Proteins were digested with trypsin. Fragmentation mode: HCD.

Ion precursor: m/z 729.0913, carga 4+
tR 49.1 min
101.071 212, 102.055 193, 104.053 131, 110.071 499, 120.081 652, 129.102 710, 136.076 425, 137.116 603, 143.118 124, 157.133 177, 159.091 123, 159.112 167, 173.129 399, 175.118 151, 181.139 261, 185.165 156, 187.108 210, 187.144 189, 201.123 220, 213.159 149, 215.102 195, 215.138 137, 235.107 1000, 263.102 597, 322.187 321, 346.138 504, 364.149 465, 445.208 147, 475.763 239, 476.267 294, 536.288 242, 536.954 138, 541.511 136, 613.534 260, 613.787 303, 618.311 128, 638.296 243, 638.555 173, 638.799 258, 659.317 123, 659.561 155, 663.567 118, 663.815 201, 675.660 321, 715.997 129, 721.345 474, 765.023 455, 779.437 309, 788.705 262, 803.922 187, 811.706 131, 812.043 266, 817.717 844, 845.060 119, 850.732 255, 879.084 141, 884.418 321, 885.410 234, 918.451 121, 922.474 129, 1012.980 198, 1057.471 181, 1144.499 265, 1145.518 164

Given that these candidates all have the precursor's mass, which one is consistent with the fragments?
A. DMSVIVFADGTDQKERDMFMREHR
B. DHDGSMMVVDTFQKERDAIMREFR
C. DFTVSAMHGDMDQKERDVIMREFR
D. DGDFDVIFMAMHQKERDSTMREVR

Choice C (DFTVSAMHGDMDQKERDVIMREFR).

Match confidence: almost certain
Peak identities:
- 175.12: y1
- 322.19: y2
- 475.76: y7++
- 803.92: y12++
- 536.29: y12+++
- 618.31: y14+++
- 1012.98: y16++
- 675.66: y16+++
- 721.35: y17+++
- 765.02: y18+++
- 788.71: y19+++
- 817.72: y20+++
- 850.73: y21+++
- 884.42: y22+++
- 663.57: y22++++
- 263.10: b2
- 364.15: b3
- 918.45: y14-NH3++
- 346.14: b3-H2O
- 445.21: b4-H2O
- 235.11: a2
- 159.11: int(VS-CO)
- 173.13: int(TV-CO)
- 185.17: int(VI-CO)
- 187.11: int(VS)
- 201.12: int(TV)
- 213.16: int(VI)
- 215.10: int(DV)
- 101.07: imm(Q)
- 102.06: imm(E)
- 104.05: imm(M)
- 110.07: imm(H)
- 120.08: imm(F)
- 663.82: y22++++ isotope